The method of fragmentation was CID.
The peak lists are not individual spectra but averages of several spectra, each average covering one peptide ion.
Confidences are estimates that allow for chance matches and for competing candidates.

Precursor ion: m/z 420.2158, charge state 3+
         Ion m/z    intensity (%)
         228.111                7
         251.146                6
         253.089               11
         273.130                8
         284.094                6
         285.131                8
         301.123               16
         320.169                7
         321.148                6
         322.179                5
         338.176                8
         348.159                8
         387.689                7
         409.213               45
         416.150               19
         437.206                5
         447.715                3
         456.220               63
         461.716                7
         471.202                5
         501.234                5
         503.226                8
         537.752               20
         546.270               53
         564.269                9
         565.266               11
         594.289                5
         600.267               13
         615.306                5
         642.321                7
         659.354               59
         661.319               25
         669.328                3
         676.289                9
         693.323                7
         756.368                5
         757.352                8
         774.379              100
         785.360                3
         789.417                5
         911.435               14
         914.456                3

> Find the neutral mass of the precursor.
Mass (neutral) 1257.626 Da, computed as (m/z − 1.00728) × 3.

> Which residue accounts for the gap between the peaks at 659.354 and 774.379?
Gap: 115.025 | Match: aspartate (D) | Residue mass: 115.027

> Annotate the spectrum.
ion	m/z
y2 +YR	338.176
y3 +A	409.213
y4 +H	546.270
y5 +L	659.354
y6 +D	774.379
y6²⁺	387.689
y7 +H	911.435
y7²⁺	456.220
y8²⁺ +Y	537.752
y9²⁺ +L	594.289
b5	600.267
y2-H2O	320.169
y2-NH3	321.148
y5-NH3	642.321
y6-H2O	756.368
y6-NH3	757.352
y7-NH3²⁺	447.715
internal LH	251.146
internal HD	253.089
internal YH-CO	273.130
internal YH	301.123
internal LHA	322.179
internal YHD	416.150
internal DLHA	437.206
internal HDLH	503.226

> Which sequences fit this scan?
ALYHDLHAYR
Assignment confidence: very strong

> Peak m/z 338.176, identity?
The peak at m/z 338.176 is y2: the last 2 residues (YR), charge 1+.

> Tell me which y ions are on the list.
y2, y3, y4, y5, y6, y7, y8 and y9.

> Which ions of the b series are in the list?
b5.